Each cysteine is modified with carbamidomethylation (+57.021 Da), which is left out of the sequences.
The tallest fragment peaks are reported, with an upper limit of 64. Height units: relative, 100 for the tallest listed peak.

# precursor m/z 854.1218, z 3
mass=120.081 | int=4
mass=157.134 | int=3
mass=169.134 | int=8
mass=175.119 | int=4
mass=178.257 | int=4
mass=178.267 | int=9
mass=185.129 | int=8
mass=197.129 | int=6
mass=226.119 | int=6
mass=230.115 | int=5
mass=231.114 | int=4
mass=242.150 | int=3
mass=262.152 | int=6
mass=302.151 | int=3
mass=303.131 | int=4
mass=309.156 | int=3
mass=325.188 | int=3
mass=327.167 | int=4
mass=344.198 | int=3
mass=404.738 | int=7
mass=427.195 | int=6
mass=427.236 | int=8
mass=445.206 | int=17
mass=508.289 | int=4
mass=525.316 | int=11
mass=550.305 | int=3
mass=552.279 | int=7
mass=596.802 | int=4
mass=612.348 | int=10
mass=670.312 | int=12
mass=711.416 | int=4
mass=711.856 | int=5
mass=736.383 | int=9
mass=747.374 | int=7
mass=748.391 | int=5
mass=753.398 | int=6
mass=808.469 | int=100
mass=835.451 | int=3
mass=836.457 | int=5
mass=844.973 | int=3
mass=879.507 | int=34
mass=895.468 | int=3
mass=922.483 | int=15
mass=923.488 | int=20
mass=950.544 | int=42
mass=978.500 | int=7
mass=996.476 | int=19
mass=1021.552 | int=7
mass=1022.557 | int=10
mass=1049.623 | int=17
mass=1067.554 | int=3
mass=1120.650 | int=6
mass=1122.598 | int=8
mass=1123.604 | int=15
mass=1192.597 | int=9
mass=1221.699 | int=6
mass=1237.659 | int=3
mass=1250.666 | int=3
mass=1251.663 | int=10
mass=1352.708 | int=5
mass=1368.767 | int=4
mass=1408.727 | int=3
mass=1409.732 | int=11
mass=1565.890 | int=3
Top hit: AASSQPQPTQPVFTAVAAPVSPGPVR
Probability: 99%
Molecular formula: C114H182N32O35
Error: -0.4 ppm
Intensity explained: 60%
Protein: Hypothetical conserved protein (RHE_CH01810, Q2K983)
Taxon: Rhizobium etli
Measured neutral mass: 2559.344 Da
Order not shown by the fragments: A1-S3, S4-Q5, P6-Q7, P8-Q10, P11-V12, A15-V16, P22-V25
Interpreted peaks: y8 = 808.469 | y10 = 950.544 | y9 = 879.507 | b10 = 996.476 | b5 = 445.206 | b7 = 670.312 | y5 = 525.316 | y6 = 612.348 | b12 = 1192.597 | internal PV-CO = 169.134 | internal PQPTQ = 552.279 | y8++ = 404.738 | b5-H2O = 427.195 | y12 = 1120.650 | internal PV = 197.129 | y13 = 1221.699 | internal QP = 226.119 | b3 = 230.115 | internal QPT = 327.167 | y14 = 1368.767 | imm F = 120.081 | internal SSQ = 303.131 | y7 = 711.416 | y1 = 175.119 | y5-NH3 = 508.289 | internal PVF = 344.198 | internal QPV = 325.188 | internal QPT-H2O = 309.156 | internal AVA = 242.150

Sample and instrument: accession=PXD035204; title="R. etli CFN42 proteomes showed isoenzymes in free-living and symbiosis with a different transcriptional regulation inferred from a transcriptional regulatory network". The sample material stems from Rhizobium etli CFN 42. The digesting enzyme was trypsin. Fragment spectra were generated by HCD and measured on LTQ.